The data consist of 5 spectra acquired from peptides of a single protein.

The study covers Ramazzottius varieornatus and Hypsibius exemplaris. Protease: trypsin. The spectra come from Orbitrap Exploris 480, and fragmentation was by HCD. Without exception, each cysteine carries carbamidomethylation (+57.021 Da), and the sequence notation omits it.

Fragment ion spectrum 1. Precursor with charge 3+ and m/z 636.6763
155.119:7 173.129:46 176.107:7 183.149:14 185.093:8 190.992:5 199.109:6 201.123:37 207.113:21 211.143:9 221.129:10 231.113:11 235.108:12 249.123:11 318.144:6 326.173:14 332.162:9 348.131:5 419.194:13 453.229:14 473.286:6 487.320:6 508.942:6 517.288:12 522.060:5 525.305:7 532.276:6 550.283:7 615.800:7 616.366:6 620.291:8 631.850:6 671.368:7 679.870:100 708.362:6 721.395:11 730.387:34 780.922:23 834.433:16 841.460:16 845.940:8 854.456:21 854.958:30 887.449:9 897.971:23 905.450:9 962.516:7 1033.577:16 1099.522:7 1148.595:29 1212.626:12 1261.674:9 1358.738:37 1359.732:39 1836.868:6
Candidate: LSFTTPIDAKW(diox)ELNIK (confidence 90%)
Explained peaks: 173.129: a2, 183.149: internal PI-28, 199.109: internal TP, 201.123: b2, 207.113: internal SF-28, 211.143: internal PI, 221.129: internal FT-28, 231.113: internal FT-18, 235.108: internal SF, 249.123: internal FT, 326.173: internal PID, 487.320: y4, 517.288: y8^2+, 525.305: internal PIDAK, 532.276: b5-18, 550.283: b5, 616.366: y5, 671.368: y11-17^2+, 679.870: y11^2+, 721.395: y12-18^2+, 730.387: y12^2+, 780.922: y13^2+, 834.433: y6, 845.940: y14-17^2+, 854.456: y14^2+, 854.958: y14^2+ 13C, 897.971: y15^2+, 962.516: y7, 1033.577: y8, 1148.595: y9, 1261.674: y10, 1358.738: y11, 1359.732: y11 13C

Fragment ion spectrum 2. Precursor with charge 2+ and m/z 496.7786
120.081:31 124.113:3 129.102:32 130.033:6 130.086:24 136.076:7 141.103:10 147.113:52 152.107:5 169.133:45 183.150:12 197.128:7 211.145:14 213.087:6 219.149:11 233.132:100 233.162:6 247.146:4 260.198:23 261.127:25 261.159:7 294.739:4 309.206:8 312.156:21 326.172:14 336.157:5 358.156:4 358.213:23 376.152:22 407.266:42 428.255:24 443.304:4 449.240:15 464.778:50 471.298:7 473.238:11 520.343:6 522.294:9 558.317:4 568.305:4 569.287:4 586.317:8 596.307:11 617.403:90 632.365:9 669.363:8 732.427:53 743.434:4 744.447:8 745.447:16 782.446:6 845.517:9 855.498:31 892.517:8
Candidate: M(ox)IDPIFLK (confidence 99%)
Explained peaks: 120.081: imm. F, 129.102: y1-18, 130.086: y1-17, 147.113: y1, 183.150: internal PI-28, 197.128: b2-64, 211.145: internal PI, 213.087: internal DP, 233.132: a2, 260.198: y2, 261.127: b2, 261.159: internal IF, 309.206: y5^2+, 312.156: b3-64, 326.172: internal IDP, 358.213: internal PIF, 376.152: b3, 407.266: y3, 464.778: prec-64^2+, 471.298: internal PIFL, 473.238: internal DPIF, 520.343: y4, 522.294: b5-64, 617.403: y5, 669.363: b6-64, 732.427: y6, 782.446: b7-64, 845.517: y7

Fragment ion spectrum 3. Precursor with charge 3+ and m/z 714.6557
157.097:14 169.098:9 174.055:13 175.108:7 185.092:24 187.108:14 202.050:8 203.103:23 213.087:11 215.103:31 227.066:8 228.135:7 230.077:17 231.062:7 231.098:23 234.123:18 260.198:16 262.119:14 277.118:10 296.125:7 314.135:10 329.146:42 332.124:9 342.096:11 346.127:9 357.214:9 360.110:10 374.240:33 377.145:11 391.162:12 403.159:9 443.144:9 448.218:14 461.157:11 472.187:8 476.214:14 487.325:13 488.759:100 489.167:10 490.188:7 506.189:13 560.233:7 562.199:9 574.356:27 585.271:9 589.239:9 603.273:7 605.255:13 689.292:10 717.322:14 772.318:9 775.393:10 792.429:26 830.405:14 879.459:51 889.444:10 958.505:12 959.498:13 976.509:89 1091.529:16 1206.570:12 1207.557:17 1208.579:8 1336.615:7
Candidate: VDNFETTEDDPSW(diox)SINIK (confidence 90%)
Explained peaks: 157.097: internal PS-28, 175.108: internal TT-28, 185.092: internal PS, 187.108: a2, 203.103: internal TT, 213.087: internal DP, 215.103: b2, 228.135: internal IN, 230.077: internal DN, 231.062: internal DD, 231.098: internal ET, 234.123: internal NF-28, 260.198: y2, 262.119: internal NF, 277.118: internal FE, 329.146: b3, 346.127: internal TED, 357.214: y3-17, 374.240: y3, 377.145: internal DNF, 391.162: internal NFE, 403.159: internal PSW(diox), 448.218: a4, 476.214: b4, 487.325: y4, 488.759: y8^2+, 506.189: internal DNFE, 574.356: y5, 605.255: b5, 717.322: internal PSW(diox)SIN, 775.393: y6-17, 792.429: y6, 879.459: y7, 958.505: y8-18, 976.509: y8, 1091.529: y9, 1206.570: y10

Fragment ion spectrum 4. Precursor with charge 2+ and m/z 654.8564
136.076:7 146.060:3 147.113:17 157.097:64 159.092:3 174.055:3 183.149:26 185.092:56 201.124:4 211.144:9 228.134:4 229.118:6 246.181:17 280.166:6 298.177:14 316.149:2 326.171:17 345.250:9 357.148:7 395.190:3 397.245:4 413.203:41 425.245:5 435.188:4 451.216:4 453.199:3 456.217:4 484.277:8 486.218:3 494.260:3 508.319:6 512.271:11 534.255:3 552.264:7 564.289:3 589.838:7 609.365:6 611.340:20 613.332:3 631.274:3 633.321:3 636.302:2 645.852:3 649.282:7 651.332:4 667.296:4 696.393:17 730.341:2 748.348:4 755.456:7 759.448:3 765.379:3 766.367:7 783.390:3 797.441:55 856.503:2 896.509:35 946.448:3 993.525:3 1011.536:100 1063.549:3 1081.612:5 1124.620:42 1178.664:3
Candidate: SPIDVTSTYVVK (confidence 99%)
Explained peaks: 136.076: imm. Y, 147.113: y1, 157.097: a2, 183.149: internal PI-28, 185.092: b2, 201.124: internal VT, 211.144: internal PI, 229.118: internal ID, 246.181: y2, 280.166: b3-18, 298.177: b3, 316.149: internal DVT, 326.171: internal PID, 345.250: y3, 395.190: b4-18, 413.203: b4, 451.216: internal STYV, 453.199: internal TSTY, 484.277: a5, 494.260: b5-18, 508.319: y4, 512.271: b5, 609.365: y5, 611.340: y11^2+, 645.852: prec-18^2+, 696.393: y6, 783.390: b8-18, 797.441: y7, 896.509: y8, 946.448: b9-18, 993.525: y9-18, 1011.536: y9, 1124.620: y10

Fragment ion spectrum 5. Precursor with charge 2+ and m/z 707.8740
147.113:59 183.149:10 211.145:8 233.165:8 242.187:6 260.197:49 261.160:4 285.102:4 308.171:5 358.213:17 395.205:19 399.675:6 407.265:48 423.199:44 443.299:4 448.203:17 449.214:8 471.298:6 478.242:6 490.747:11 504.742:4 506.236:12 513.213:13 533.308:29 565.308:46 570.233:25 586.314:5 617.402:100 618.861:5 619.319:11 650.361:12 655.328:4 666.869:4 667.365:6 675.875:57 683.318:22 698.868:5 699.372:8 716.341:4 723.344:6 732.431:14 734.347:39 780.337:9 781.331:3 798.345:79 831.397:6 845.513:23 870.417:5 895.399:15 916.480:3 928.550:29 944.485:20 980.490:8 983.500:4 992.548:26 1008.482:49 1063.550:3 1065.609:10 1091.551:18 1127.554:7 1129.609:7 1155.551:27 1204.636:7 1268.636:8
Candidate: DGLHM(ox)IDPIFLK (confidence 99%)
Explained peaks: 147.113: y1, 183.149: internal PI-28, 211.145: internal PI, 233.165: internal IF-28, 242.187: y2-18, 260.197: y2, 261.160: internal IF, 285.102: internal HM(ox), 308.171: internal GLH, 358.213: internal PIF, 395.205: a4, 399.675: b7^2+, 407.265: y3, 423.199: b4, 448.203: b8^2+, 471.298: internal PIFL, 504.742: b9^2+, 506.236: b5-64, 513.213: internal HM(ox)ID, 533.308: y9-64^2+, 565.308: y9^2+, 570.233: b5, 617.402: y5, 619.319: b6-64, 650.361: y11^2+, 655.328: a6, 675.875: prec-64^2+, 683.318: b6, 698.868: prec-18^2+, 699.372: prec-18^2+ 13C, 732.431: y6, 734.347: b7-64, 780.337: b7-18, 798.345: b7, 831.397: b8-64, 845.513: y7, 895.399: b8, 928.550: y8-64, 944.485: b9-64, 980.490: a9, 992.548: y8, 1008.482: b9, 1065.609: y9-64, 1091.551: b10-64, 1127.554: a10, 1129.609: y9, 1155.551: b10, 1204.636: b11-64, 1268.636: b11

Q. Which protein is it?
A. Vitellogenin (RvY_01073-1, A0A1D1UL42, Ramazzottius varieornatus).